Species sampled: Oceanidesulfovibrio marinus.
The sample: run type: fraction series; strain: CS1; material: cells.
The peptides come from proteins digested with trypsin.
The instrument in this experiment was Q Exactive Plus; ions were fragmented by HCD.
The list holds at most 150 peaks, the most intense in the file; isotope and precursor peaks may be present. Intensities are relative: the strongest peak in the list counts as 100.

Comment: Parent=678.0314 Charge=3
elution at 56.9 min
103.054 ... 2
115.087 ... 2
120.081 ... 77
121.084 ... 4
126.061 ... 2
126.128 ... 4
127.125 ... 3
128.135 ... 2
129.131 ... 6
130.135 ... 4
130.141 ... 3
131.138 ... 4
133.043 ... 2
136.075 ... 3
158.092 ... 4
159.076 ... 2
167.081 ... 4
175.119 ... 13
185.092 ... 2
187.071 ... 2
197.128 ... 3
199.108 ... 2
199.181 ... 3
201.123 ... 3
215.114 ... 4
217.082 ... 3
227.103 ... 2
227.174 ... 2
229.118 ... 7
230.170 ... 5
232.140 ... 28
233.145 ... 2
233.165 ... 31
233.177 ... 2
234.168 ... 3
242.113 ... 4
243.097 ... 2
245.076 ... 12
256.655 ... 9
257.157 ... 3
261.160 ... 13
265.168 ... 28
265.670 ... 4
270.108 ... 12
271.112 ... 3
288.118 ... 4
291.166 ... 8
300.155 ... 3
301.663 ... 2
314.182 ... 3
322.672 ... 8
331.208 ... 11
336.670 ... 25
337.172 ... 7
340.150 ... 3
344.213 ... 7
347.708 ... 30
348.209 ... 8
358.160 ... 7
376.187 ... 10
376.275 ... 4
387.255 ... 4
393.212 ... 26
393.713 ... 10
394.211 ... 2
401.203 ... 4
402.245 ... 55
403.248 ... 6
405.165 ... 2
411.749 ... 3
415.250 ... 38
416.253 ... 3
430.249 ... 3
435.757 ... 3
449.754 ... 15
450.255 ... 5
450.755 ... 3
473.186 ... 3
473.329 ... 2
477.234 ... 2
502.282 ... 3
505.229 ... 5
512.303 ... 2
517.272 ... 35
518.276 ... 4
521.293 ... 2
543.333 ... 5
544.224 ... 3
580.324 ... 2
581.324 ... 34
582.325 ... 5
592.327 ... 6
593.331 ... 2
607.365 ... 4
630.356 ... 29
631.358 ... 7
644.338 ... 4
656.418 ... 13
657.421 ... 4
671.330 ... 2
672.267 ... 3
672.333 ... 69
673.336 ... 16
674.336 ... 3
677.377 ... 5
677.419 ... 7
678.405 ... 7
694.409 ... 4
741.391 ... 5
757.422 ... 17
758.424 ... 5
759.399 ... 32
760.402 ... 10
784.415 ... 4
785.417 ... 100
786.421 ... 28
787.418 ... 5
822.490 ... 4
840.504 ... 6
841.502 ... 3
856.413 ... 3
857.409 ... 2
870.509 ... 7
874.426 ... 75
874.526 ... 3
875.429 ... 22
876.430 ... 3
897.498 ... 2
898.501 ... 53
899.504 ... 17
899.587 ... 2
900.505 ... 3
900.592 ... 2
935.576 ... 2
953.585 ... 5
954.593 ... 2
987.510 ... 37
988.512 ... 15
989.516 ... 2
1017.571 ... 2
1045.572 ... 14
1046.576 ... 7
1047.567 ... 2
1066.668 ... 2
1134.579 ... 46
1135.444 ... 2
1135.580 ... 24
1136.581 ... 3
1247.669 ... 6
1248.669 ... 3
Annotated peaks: immonium F = 120.081, immonium F isotope = 121.084, reporter = 126.128, reporter = 127.125, reporter = 128.135, reporter = 129.131, reporter = 130.135, reporter = 130.141, reporter = 131.138, immonium C(cam) = 133.043, y1-NH3 = 158.092, DA-CO internal = 159.076, y1 = 175.119, DA internal = 187.071, LI-CO internal = 199.181, ID-CO internal = 201.123, y2-NH3 = 215.114, DE-CO internal = 217.082, LI internal = 227.174, ID internal = 229.118, intact tag = 230.170, y2 = 232.140, y2 isotope = 233.145, IF-CO internal = 233.165, IF-CO internal isotope = 234.168, DE internal = 245.076, IF internal = 261.160, IDA internal = 300.155, y3-NH3 = 314.182, y3 = 331.208, IDE-H2O internal = 340.150, b1 = 344.213, IDE internal = 358.160, FID internal = 376.187, a2 = 387.255, y4 = 402.245, y4 isotope = 403.248, b2 = 415.250, b2 isotope = 416.253, DEID internal = 473.186, FIDE internal = 505.229, b3 = 512.303, y5 = 517.272, y5 isotope = 518.276, y6 = 630.356, y6 isotope = 631.358, a4 = 644.338, b4 = 672.333, b4 isotope = 673.336, b4 2nd isotope = 674.336, y7-H2O = 741.391, a5 = 757.422, a5 isotope = 758.424, y7 = 759.399, y7 isotope = 760.402, b5 = 785.417, b5 isotope = 786.421, b5 2nd isotope = 787.418, y8-H2O = 856.413, a6 = 870.509, y8 = 874.426, y8 isotope = 875.429, y8 2nd isotope = 876.430, b6 = 898.501, b6 isotope = 899.504, b6 2nd isotope = 900.505, y9 = 987.510, y9 isotope = 988.512, y9 2nd isotope = 989.516, a7 = 1017.571, b7 = 1045.572, b7 isotope = 1046.576, y10 = 1134.579, y10 isotope = 1135.580, y10 2nd isotope = 1136.581, y11 = 1247.669, y11 isotope = 1248.669
Hits: {"[TMT6plex]-NAPC[Carbamidomethyl]LIFIDEIDAVGR": "99%"}
Precursor mass error: +3.0 ppm; Explained intensity: 73%; Bond coverage: 15 of 15; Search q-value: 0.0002